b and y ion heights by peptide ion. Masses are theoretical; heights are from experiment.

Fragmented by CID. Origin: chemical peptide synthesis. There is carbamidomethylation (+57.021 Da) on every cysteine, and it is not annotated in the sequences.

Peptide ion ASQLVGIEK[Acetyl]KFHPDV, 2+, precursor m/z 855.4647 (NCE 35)
287.14|3 b3 / 330.17|20 y3 / 400.22|16 b4 / 456.75|6 y7++ / 467.22|10 y4 /
499.29|12 b5 / 521.27|3 y8++ / 548.82|2 b10++ / 556.31|6 b6 / 606.32|5 y10++ /
614.29|6 y5 / 622.36|1 b11++ / 655.86|11 y11++ / 669.39|13 b7 / 690.89|55 b12++ /
712.40|12 y12++ / 739.41|6 b13++ / 742.39|26 y6 / 776.43|9 y13++ / 796.93|41 b14++ /
798.44|11 b8 / 819.95|9 y14++ / 912.49|27 y7 / 968.54|9 b9 / 1041.54|44 y8 /
1096.64|6 b10 / 1154.62|14 y9 / 1211.64|100 y10 / 1243.70|31 b11 / 1310.71|23 y11 /
1380.76|67 b12 / 1423.79|3 y12

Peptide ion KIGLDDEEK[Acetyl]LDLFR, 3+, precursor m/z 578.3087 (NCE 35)
175.12|2 y1 / 242.19|2 b2 / 275.65|1 y4++ / 299.21|2 b3 / 322.19|12 y2 /
332.19|6 y5++ / 386.20|1 b7++ / 412.29|7 b4 / 417.25|16 y6++ / 435.27|15 y3 /
450.72|3 b8++ / 481.77|6 y7++ / 535.77|36 b9++ / 546.29|10 y8++ / 550.30|100 y4 /
592.31|12 b10++ / 603.80|2 y9++ / 642.35|4 b6 / 649.83|20 b11++ / 661.32|5 y10++ /
663.38|43 y5 / 706.37|12 b12++ / 717.86|2 y11++ / 746.37|5 y12++ / 771.39|7 b7 /
779.90|10 b13++ / 802.91|3 y13++ / 833.49|5 y6 / 900.43|6 b8 / 962.53|1 y7 /
1070.54|7 b9

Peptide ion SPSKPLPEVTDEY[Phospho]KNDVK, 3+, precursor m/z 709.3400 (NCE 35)
246.18|16 y2 / 272.12|3 b3 / 302.18|1 y5++ / 354.21|2 b7++ / 361.21|2 y3 /
400.22|7 b4 / 418.73|2 b8++ / 423.69|3 y6++ / 468.26|4 b9++ / 475.25|3 y4 /
488.21|4 y7++ / 497.27|2 b5 / 518.79|2 b10++ / 545.73|6 y8++ / 576.30|7 b11++ /
596.25|8 y9++ / 603.35|5 y5 / 610.36|7 b6 / 645.78|18 y10++ / 758.83|23 y12++ /
762.34|2 b13++ / 815.37|7 y13++ / 826.38|19 b14++ / 836.45|8 b8 / 846.38|5 y6 /
863.90|100 y14++ / 883.41|20 b15++ / 927.95|11 y15++ / 935.52|7 b9 / 940.92|88 b16++ /
971.46|15 y16++ / 975.42|4 y7 / 990.45|21 b17++ / 1019.99|1 y17++ / 1036.57|2 b10 /
1090.45|4 y8 / 1151.59|4 b11 / 1191.49|4 y9 / 1280.64|1 b12

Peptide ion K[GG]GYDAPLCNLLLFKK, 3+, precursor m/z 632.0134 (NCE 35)
211.64|2 y3++ / 275.21|13 y2 / 300.17|11 b2 / 324.73|3 y5++ / 373.68|29 b6++ /
381.27|3 y6++ / 422.28|20 y3 / 430.22|7 b7++ / 438.29|4 y7++ / 463.23|19 b3 /
510.23|9 b8++ / 518.30|22 y8++ / 535.36|30 y4 / 567.26|13 b9++ / 574.85|79 y9++ /
578.26|38 b4 / 623.37|96 y10++ / 623.80|20 b10++ / 648.44|46 y5 / 649.29|80 b5 /
658.89|100 y11++ / 680.34|10 b11++ / 716.41|32 y12++ / 746.35|10 b6 / 761.53|26 y6 /
797.94|48 y13++ / 810.42|13 b13++ / 826.45|77 y14++ / 859.43|34 b7 / 874.46|15 b14++ /
875.57|40 y7 / 1019.46|14 b8 / 1035.60|29 y8 / 1133.50|7 b9 / 1148.69|4 y9 /
1245.74|2 y10 / 1246.59|4 b10 / 1316.78|2 y11 / 1359.67|1 b11 / 1472.76|1 b12 /
1619.83|1 b13

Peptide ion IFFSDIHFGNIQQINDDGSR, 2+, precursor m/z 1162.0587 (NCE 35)
408.23|3 b3 / 434.20|22 y4 / 549.23|6 y5 / 573.28|1 y10++ / 610.29|13 b5 /
646.33|4 b11++ / 658.81|2 y12++ / 663.27|29 y6 / 723.37|9 b6 / 732.35|4 y13++ /
774.39|2 b13++ / 776.35|24 y7 / 800.88|29 y14++ / 857.42|61 y15++ / 860.43|42 b7 /
887.95|5 b15++ / 904.41|22 y8 / 914.93|8 y16++ / 958.45|20 y17++ / 1007.50|47 b8 /
1031.49|8 b18++ / 1032.47|52 y9 / 1064.52|12 b9 / 1145.55|36 y10 / 1178.56|12 b10 /
1259.60|15 y11 / 1291.65|28 b11 / 1316.62|100 y12 / 1419.71|17 b12 / 1463.69|83 y13 /
1547.76|15 b13 / 1600.75|54 y14 / 1660.85|18 b14 / 1713.83|14 y15 / 1774.89|6 b15 /
1828.86|1 y16 / 1889.92|17 b16 / 1915.89|2 y17

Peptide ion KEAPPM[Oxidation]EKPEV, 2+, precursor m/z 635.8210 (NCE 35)
247.13|1 y2 / 258.14|18 b2 / 329.18|42 b3 / 344.18|69 y3 / 423.21|6 y7++ /
426.23|9 b4 / 464.23|4 b8++ / 471.73|30 y8++ / 472.28|30 y4 / 507.25|12 y9++ /
512.76|3 b9++ / 523.29|2 b5 / 571.77|10 y10++ / 577.28|56 b10++ / 601.32|20 y5 /
670.32|13 b6 / 748.35|5 y6 / 799.37|26 b7 / 845.41|20 y7 / 927.46|97 b8 /
942.46|100 y8 / 1013.50|50 y9 / 1142.54|31 y10

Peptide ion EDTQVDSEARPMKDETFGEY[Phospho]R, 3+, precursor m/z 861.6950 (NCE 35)
346.12|1 b3 / 376.14|1 y5++ / 418.15|54 y2 / 426.67|3 y6++ / 474.18|6 b4 /
547.19|4 y3 / 548.70|1 y8++ / 573.25|9 b5 / 604.21|36 y4 / 612.75|4 y9++ /
614.78|1 b11++ / 678.27|7 y10++ / 680.30|1 b12++ / 688.28|7 b6 / 726.80|46 y11++ /
744.34|6 b13++ / 751.28|30 y5 / 775.31|7 b7 / 801.86|25 b14++ / 804.85|34 y12++ /
840.37|55 y13++ / 852.33|31 y6 / 904.35|10 b8 / 916.90|6 b16++ / 948.40|99 y15++ /
975.39|6 b9 / 981.37|31 y7 / 990.44|6 b17++ / 1005.92|100 y16++ / 1018.95|4 b18++ /
1055.45|91 y17++ / 1083.47|12 b19++ / 1096.40|24 y8 / 1119.48|6 y18++ / 1131.49|15 b10 /
1170.00|12 y19++ / 1204.98|3 b20++ / 1224.49|3 y9 / 1227.52|3 y20++ / 1228.54|1 b11 /
1355.53|3 y10 / 1359.58|3 b12 / 1452.59|9 y11

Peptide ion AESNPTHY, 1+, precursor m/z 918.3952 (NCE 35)
319.14|16 y2 / 402.16|4 b4 / 420.19|3 y3 / 499.21|13 b5 / 517.24|59 y4 /
600.26|5 b6 / 631.28|9 y5 / 718.32|50 y6 / 737.32|100 b7

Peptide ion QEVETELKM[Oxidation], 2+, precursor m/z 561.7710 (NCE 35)
166.05|21 y1 / 258.11|16 b2 / 294.15|63 y2 / 357.18|19 b3 / 383.69|3 y6++ /
407.23|73 y3 / 433.22|27 y7++ / 479.25|3 b8++ / 486.22|10 b4 / 536.27|57 y4 /
587.27|3 b5 / 637.32|100 y5 / 716.31|13 b6 / 766.37|67 y6 / 829.39|14 b7 /
865.43|44 y7 / 957.49|23 b8

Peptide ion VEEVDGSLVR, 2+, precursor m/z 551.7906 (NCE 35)
175.12|5 y1 / 229.12|42 b2 / 274.19|8 y2 / 358.16|29 b3 / 387.27|9 y3 /
437.74|5 y8++ / 457.23|25 b4 / 474.30|7 y4 / 502.26|7 y9++ / 531.32|32 y5 /
572.26|18 b5 / 629.28|3 b6 / 646.35|79 y6 / 716.31|3 b7 / 745.42|50 y7 /
829.39|5 b8 / 874.46|100 y8 / 928.46|7 b9 / 1003.51|5 y9